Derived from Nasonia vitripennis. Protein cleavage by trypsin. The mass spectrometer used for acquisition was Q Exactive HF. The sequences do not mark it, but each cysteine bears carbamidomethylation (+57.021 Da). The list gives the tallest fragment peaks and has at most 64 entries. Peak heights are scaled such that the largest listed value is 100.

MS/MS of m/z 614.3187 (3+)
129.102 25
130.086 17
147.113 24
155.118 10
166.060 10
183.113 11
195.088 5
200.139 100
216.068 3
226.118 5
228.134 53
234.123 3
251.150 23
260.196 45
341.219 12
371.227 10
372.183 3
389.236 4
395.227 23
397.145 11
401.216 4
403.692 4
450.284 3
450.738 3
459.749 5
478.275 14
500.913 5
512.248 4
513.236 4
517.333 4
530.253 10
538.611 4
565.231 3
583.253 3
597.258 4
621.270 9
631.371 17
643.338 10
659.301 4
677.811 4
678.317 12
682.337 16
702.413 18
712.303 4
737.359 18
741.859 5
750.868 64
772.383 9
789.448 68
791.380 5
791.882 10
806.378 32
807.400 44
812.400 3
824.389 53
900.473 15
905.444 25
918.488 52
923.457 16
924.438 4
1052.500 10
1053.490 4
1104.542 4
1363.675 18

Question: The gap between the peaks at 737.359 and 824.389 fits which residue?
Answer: The distance between the peaks is 87.030, which fits the residue mass of serine (S), 87.032.

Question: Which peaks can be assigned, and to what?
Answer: 200.139 (a2); 789.448 (y7); 750.868 (y14++); 228.134 (b2); 824.389 (b8); 918.488 (y8); 260.196 (y2); 807.400 (y15++); 806.378 (b8-H2O); 129.102 (y1-H2O); 905.444 (b9-H2O); 147.113 (y1); 251.150 (int IH); 395.227 (y7++); 1363.675 (y13); 702.413 (y6); 737.359 (b7); 631.371 (y5); 130.086 (y1-NH3); 923.457 (b9); 682.337 (y13++); 900.473 (y8-H2O); 478.275 (b4); 341.219 (b3); 397.145 (int HGSD); 1052.500 (b10); 371.227 (y3-H2O); 741.859 (y14-H2O++); 500.913 (y14+++); 459.749 (y8++); 195.088 (int HG); 791.380 (b15++); 517.333 (y4); 538.611 (y15+++); 389.236 (y3); 403.692 (b8-H2O++); 401.216 (int SANK); 450.738 (y8-H2O++); 450.284 (a4)

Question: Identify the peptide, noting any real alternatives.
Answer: NIIHGSDSVESANKEIK
Probability correct: 0.99